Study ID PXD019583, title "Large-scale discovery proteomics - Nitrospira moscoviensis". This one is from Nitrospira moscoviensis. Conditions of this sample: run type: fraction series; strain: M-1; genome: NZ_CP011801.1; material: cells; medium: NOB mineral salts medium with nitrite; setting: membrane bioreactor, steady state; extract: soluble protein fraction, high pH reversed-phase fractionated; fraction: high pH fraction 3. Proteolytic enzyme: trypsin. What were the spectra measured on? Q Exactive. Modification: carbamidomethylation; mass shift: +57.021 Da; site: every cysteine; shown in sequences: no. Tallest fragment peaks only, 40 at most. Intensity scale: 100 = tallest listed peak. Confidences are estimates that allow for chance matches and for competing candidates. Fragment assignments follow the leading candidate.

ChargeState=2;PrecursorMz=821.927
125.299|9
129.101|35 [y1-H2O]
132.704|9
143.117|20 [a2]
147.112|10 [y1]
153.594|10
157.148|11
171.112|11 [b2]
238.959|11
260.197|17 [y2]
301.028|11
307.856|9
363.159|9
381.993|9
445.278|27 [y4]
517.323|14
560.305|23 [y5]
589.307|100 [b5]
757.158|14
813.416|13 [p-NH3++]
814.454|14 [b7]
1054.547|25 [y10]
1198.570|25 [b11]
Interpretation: AVFRDPKGPDDGQLK (99%)
Monoisotopic mass: 1641.8475 Da
Bond coverage: 7 of 14
Species: Nitrospira moscoviensis
Order not fixed by the main ion series: A1-V2, F3-D5, P6-K7, G8-D10, G12-Q13